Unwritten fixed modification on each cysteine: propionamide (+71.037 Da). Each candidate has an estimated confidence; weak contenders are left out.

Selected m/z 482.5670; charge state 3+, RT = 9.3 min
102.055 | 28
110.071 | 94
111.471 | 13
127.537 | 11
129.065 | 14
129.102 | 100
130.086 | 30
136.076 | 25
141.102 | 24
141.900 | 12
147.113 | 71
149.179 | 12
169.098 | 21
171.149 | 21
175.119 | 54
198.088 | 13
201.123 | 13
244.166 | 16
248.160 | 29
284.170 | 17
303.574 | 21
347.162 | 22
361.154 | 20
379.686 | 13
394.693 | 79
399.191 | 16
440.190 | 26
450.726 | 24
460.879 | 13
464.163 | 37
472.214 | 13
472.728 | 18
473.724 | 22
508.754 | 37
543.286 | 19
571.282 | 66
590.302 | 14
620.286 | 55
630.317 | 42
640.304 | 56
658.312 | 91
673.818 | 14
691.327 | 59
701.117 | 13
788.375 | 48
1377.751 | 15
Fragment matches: 147.113 = y1 +K; 248.160 = y2 +T; 620.286 = y5 +ENE; 691.327 = y6 +A; 788.375 = y7 +P; 394.693 = y7^2; 673.818 = y12^2; 571.282 = b5; 658.312 = b6 +S; 129.102 = y1-H2O; 130.086 = y1-NH3; 640.304 = b6-H2O; 543.286 = a5; 630.317 = a6; 141.102 = PA-CO internal; 169.098 = PA internal; 472.214 = REGE internal; 102.055 = E immonium
Matches:
1) VREGESPAENETK	confident
PTMs: none; Error: -0.2 ppm; Backbone bonds with an ion: 7 of 12; Protein: SDPR protein (CAVIN2, Q17QZ6); Protein positions: 343-355; Species: Bos taurus

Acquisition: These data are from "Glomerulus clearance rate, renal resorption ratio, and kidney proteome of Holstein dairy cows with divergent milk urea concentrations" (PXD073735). Sampled organism(s): Bos taurus. Sample conditions: strain: German Holstein; material: kidney cortex and medulla; medium: total mixed ration, 15% crude protein. Proteolysis: trypsin. The mass spectrometer used for acquisition was Q Exactive HF.